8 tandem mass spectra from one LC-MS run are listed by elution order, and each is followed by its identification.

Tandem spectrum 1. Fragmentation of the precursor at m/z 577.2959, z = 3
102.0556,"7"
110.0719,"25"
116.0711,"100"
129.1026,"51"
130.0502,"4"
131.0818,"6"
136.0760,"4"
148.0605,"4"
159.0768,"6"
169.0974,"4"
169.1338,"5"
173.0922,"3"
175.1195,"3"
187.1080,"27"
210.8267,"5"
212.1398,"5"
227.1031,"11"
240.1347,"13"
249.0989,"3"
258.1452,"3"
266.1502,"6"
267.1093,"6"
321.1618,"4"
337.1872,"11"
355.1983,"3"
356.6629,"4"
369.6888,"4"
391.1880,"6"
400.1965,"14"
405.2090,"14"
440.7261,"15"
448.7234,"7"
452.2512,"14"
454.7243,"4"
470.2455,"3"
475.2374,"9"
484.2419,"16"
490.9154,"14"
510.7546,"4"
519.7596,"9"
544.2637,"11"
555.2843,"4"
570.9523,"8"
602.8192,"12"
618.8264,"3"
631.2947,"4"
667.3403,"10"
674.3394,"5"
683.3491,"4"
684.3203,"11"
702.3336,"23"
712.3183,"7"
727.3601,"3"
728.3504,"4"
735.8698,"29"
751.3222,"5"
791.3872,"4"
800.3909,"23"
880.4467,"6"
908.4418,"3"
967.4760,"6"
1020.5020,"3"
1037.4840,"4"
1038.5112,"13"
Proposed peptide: KEHEARILGSRTDSE with an M+2 precursor, probability 90%
Elemental formula: C70H118N24O27
Neutral mass: 1728.866 Da (M+2 peak)
Annotation:
mz,ion
148.0605,y1
751.3222,y7
602.8192,y11++
667.3403,y12++
735.8698,y13++
490.9154,y13+++
800.3909,y14++
258.1452,b2
130.0502,y1-H2O
727.3601,y13-NH3++
791.3872,y14-H2O++
240.1347,b2-H2O
570.9523,p-NH3+++
102.0556,immonium E
110.0719,immonium H

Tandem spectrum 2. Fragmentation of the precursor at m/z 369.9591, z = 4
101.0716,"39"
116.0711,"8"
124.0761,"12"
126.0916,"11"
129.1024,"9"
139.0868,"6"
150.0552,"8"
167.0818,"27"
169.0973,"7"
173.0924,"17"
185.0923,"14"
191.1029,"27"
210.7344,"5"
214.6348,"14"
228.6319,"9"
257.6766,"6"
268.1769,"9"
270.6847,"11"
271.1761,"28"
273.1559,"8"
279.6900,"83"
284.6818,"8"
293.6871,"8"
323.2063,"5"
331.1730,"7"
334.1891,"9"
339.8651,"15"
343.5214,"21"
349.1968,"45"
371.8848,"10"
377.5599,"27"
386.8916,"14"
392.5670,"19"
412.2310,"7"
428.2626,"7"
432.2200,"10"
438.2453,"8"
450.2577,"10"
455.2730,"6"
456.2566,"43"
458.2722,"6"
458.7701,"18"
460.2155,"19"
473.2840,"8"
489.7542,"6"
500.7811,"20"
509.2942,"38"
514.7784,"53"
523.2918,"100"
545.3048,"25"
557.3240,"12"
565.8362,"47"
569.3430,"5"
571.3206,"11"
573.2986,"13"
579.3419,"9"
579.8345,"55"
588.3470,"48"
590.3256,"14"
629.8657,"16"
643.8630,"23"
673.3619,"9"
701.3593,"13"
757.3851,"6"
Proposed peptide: KRSTISSREIQTA, probability 99%
Elemental formula: C60H109N21O22
Neutral mass: 1475.807 Da
Annotation:
mz,ion
191.1029,y2
473.2840,b4
293.6871,b5++
458.7701,b8++
523.2918,b9++
349.1968,b9+++
579.8345,b10++
386.8916,b10+++
643.8630,b11++
173.0924,y2-H2O
268.1769,b2-NH3
455.2730,b4-H2O
456.2566,b4-NH3
228.6319,b4-NH3++
569.3430,b5-NH3
284.6818,b5-H2O++
450.2577,b8-NH3++
514.7784,b9-NH3++
571.3206,b10-NH3++
331.1730,int SSR
458.2722,int RSTI
460.2155,int SSRE
101.0716,immonium Q

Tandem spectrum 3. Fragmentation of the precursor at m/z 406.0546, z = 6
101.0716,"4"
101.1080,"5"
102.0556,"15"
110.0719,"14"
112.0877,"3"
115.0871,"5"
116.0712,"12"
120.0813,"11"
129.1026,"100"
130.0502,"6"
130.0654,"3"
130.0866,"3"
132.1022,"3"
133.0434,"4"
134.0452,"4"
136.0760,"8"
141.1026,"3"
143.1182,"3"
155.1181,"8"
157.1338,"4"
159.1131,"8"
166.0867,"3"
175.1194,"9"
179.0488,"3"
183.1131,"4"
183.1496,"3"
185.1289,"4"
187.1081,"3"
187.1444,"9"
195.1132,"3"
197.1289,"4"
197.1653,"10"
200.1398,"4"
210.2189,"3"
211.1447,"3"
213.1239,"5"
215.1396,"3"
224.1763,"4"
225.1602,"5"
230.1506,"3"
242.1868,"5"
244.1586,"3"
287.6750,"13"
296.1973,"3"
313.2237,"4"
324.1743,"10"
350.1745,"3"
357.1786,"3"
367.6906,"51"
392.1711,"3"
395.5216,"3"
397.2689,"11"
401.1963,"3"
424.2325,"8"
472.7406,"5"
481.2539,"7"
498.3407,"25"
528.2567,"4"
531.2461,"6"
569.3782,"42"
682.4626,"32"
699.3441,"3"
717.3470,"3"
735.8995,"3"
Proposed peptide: KTLGGKEIRQETENISVRGRC(+57.02), probability 90%
Elemental formula: C99H175N35O34S
Neutral mass: 2430.284 Da
Annotation:
mz,ion
179.0488,y1
392.1711,y3
324.1743,y5++
367.6906,y6++
424.2325,y7++
481.2539,y8++
230.1506,b2
735.8995,b13++
531.2461,y4-NH3
717.3470,y6-NH3
472.7406,y8-NH3++
213.1239,b2-NH3
101.1080,a1
357.1786,int ENI
101.0716,immonium Q
102.0556,immonium E
112.0877,immonium R-NH3
133.0434,immonium C(cam)

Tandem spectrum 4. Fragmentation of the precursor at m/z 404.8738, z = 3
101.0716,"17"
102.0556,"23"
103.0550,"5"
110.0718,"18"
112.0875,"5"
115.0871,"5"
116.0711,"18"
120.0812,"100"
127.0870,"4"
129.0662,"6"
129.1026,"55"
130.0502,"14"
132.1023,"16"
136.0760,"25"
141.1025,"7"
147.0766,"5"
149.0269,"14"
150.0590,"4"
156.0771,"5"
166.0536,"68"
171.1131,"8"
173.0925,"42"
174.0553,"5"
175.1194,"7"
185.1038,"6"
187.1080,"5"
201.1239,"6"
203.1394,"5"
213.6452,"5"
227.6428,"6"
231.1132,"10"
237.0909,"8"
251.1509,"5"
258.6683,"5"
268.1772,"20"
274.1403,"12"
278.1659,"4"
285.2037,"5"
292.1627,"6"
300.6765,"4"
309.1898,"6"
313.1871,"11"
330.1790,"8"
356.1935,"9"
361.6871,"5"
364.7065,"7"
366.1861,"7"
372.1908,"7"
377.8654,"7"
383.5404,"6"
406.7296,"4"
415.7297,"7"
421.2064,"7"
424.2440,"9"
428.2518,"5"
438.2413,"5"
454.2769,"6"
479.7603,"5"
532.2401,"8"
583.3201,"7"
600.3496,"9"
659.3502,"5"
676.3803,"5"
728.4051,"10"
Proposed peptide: KRVSEQFTAM(+15.99), probability 99%
Elemental formula: C51H85N15O17S
Neutral mass: 1211.600 Da
Annotation:
mz,ion
166.0536,y1
237.0909,y2
285.2037,b2
600.3496,b5
300.6765,b5++
728.4051,b6
364.7065,b6++
438.2413,b7++
173.0925,y2-CH4SO
274.1403,y3-CH4SO
421.2064,y4-CH4SO
268.1772,b2-NH3
454.2769,b4-NH3
227.6428,b4-NH3++
583.3201,b5-NH3
292.1627,b5-NH3++
356.1935,b6-NH3++
479.7603,b8-H2O++
383.5404,p-CH4SO+++
101.0716,immonium Q
102.0556,immonium E
112.0875,immonium R-NH3
120.0812,immonium F

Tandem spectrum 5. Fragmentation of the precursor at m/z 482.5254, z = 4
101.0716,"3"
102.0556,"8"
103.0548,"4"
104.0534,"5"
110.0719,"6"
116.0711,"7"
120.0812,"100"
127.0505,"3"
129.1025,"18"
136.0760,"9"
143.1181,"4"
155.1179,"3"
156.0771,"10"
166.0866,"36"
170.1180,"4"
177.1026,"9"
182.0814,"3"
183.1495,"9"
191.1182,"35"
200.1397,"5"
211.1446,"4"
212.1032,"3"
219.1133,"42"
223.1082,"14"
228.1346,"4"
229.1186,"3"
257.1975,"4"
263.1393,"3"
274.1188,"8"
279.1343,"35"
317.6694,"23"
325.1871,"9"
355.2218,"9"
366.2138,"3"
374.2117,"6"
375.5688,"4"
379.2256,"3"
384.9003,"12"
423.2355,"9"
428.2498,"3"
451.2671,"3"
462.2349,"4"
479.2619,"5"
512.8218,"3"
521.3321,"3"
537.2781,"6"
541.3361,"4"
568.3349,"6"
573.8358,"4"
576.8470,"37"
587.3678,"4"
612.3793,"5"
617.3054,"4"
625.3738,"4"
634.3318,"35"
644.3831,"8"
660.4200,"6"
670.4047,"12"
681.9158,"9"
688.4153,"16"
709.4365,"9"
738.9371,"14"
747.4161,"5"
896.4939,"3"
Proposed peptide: KKAALEQRVQPLNIDGF, probability 99%
Elemental formula: C86H143N25O25
Neutral mass: 1926.072 Da
Annotation:
mz,ion
166.0866,y1
223.1082,y2
257.1975,b2
129.1025,b2++
200.1397,b4++
512.8218,b9++
576.8470,b10++
384.9003,b10+++
625.3738,b11++
681.9158,b12++
738.9371,b13++
568.3349,b10-NH3++
325.1871,int VQP
101.0716,immonium Q
102.0556,immonium E
120.0812,immonium F

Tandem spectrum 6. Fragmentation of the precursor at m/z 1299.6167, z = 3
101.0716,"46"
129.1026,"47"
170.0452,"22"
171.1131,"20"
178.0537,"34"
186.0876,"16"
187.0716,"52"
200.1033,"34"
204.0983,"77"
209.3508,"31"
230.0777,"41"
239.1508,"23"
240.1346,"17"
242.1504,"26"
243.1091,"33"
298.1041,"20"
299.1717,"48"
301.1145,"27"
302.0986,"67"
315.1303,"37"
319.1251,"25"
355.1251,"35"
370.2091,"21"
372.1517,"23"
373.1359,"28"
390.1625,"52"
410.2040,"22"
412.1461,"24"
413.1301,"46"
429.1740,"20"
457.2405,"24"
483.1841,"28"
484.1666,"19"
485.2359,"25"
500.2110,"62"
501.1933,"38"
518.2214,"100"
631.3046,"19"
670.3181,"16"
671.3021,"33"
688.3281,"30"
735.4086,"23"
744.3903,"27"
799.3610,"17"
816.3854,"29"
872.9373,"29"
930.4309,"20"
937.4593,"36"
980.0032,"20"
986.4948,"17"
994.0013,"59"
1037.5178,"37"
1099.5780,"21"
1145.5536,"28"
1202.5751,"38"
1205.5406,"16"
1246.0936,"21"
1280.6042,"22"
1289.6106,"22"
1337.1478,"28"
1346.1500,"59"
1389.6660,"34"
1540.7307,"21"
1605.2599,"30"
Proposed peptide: KQAESTVNQLTIRC(+57.02)DELSSENSSLSSTNQGLQADNA with an M+1 precursor, probability 99%
Elemental formula: C155H259N49O66S
Neutral mass: 3895.828 Da (M+1 peak)
Annotation:
mz,ion
204.0983,y2
319.1251,y3
390.1625,y4
518.2214,y5
631.3046,y6
688.3281,y7
816.3854,y8
930.4309,y9
1205.5406,y12
457.2405,b4
744.3903,b7
986.4948,b9
1099.5780,b10
735.4086,b13++
872.9373,b15++
937.4593,b16++
994.0013,b17++
1037.5178,b18++
1145.5536,b20++
1202.5751,b21++
1246.0936,b22++
1289.6106,b23++
1346.1500,b24++
1389.6660,b25++
1540.7307,b28++
186.0876,y2-H2O
187.0716,y2-NH3
301.1145,y3-H2O
302.0986,y3-NH3
372.1517,y4-H2O
373.1359,y4-NH3
500.2110,y5-H2O
501.1933,y5-NH3
670.3181,y7-H2O
671.3021,y7-NH3
799.3610,y8-NH3
239.1508,b2-H2O
240.1346,b2-NH3
485.2359,b9-NH3++
1280.6042,b23-H2O++
1337.1478,b24-H2O++
171.1131,int GL
200.1033,int QA
230.0777,int DN
242.1504,int QL
243.1091,int NQ
299.1717,int QGL
315.1303,int QAD
370.2091,int GLQA
429.1740,int QADN
101.0716,immonium Q

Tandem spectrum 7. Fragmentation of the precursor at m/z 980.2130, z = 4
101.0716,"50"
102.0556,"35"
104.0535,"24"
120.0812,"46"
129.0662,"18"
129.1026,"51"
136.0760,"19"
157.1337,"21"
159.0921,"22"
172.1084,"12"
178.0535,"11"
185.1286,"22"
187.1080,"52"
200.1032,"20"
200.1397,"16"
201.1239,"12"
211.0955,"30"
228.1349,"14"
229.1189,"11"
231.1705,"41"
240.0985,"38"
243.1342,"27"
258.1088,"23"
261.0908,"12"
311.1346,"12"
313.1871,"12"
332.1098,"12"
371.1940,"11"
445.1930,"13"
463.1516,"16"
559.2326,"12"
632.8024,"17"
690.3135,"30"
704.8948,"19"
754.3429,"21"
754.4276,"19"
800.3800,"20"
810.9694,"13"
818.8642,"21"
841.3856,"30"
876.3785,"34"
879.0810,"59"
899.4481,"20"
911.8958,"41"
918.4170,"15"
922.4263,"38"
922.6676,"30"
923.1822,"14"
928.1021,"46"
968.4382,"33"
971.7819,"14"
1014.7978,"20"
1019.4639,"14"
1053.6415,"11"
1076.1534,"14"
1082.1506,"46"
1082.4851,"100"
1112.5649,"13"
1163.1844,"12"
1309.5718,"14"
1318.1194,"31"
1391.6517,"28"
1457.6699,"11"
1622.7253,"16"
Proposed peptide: KQQVQQHEEEDQEDALTEARELFMESDLEQALV with an M+2 precursor, probability 90%
Elemental formula: C164H259N45O64S
Neutral mass: 3916.823 Da (M+2 peak)
Annotation:
mz,ion
231.1705,y2
632.8024,b10++
690.3135,b11++
754.3429,b12++
818.8642,b13++
876.3785,b14++
911.8958,b15++
968.4382,b16++
841.3856,b21+++
1318.1194,b22++
879.0810,b22+++
1391.6517,b23++
928.1021,b23+++
971.7819,b24+++
1014.7978,b25+++
1622.7253,b27++
1082.1506,b27+++
313.1871,int QAL
332.1098,int ESD
371.1940,int LEQ
445.1930,int ESDL
463.1516,int MESD
101.0716,immonium Q
102.0556,immonium E
104.0535,immonium M
120.0812,immonium F
1082.4851,b27+++ 13C

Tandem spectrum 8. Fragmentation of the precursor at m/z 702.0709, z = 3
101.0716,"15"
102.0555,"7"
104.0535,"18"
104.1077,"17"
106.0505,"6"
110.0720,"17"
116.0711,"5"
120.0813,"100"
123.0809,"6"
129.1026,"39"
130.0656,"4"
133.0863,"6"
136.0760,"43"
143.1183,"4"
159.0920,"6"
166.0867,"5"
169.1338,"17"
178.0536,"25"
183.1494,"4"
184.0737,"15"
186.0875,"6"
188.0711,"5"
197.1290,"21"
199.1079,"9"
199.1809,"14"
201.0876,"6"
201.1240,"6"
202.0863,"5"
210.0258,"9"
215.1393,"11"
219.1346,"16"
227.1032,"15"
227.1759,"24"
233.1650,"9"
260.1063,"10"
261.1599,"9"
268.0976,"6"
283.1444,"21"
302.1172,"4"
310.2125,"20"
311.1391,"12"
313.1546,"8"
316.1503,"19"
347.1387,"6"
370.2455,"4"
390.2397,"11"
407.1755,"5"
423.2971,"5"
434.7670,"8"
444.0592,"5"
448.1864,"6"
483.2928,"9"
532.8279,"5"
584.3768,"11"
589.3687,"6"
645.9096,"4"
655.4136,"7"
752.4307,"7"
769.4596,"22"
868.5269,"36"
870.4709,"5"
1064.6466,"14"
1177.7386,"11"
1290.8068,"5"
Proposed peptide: KLQTIANVPVLITSMQFLS with an M+1 precursor, probability 99%
Elemental formula: C96H163N23O27S
Neutral mass: 2103.191 Da (M+1 peak)
Annotation:
mz,ion
106.0505,y1
219.1346,y2
370.2455,b3
584.3768,b5
655.4136,b6
769.4596,b7
868.5269,b8
434.7670,b8++
483.2928,b9++
1064.6466,b10
532.8279,b10++
1177.7386,b11
589.3687,b11++
1290.8068,b12
645.9096,b12++
201.1240,y2-H2O
752.4307,b7-NH3
310.2125,int PVL
347.1387,int SMQ
407.1755,int MQF
423.2971,int PVLI
448.1864,int TSMQ
101.0716,immonium Q
104.0535,immonium M
120.0813,immonium F

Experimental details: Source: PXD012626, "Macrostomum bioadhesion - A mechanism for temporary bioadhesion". Sampled organism(s): Macrostomum lignano. Conditions of this sample: strain: DV1; material: tail tissue; extract: deglycosylated. The protein sample was treated with Lys-N for digestion. Mass spectrometer: Q Exactive. Fragmentation method: HCD.